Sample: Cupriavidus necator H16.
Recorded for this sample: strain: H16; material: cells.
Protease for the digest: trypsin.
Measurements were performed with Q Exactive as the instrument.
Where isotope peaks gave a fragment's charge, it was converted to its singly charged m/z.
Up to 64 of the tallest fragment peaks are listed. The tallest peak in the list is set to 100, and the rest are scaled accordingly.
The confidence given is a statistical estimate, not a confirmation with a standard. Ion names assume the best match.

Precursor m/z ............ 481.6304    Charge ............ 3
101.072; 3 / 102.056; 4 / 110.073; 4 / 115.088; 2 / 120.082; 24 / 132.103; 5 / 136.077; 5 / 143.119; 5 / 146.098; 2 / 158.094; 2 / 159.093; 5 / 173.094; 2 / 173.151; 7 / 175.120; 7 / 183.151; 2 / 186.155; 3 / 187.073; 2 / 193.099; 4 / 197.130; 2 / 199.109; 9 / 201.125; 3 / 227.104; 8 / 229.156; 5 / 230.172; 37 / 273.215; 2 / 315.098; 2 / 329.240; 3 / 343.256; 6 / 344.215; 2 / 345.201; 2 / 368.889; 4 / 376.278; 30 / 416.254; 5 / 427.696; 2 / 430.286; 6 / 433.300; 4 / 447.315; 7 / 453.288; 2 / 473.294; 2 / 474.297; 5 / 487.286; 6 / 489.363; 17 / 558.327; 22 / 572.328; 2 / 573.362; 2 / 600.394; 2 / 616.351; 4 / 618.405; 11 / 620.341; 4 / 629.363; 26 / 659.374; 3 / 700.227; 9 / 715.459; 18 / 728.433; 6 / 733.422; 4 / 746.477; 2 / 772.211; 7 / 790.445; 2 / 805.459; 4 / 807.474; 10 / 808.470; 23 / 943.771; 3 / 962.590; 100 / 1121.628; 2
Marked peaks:
m/z 376.278: y1
m/z 489.363: y2
m/z 618.405: y3
m/z 715.459: y4
m/z 416.254: b1
m/z 487.286: b2
m/z 558.327: b3
m/z 629.363: b4
m/z 728.433: b5
m/z 600.394: y3-H2O
m/z 807.474: b6-H2O
m/z 102.056: imm E
m/z 159.093: imm W
m/z 230.172: tag ion
Candidate sequences:
1. [TMT6plex]-WAAAVPELK[TMT6plex], 99%
Modifications: a TMT 6/10/11-plex tag on the N-terminus and a TMT 6/10/11-plex tag on K9
Theoretical neutral mass: 1441.8699 Da
Share of listed intensity explained: 38%
Bonds covered: 8 of 8
Source protein: Glutathione hydrolase proenzyme (ggt2b, Q0K812)
Protein positions: 165-173
Organism: Cupriavidus necator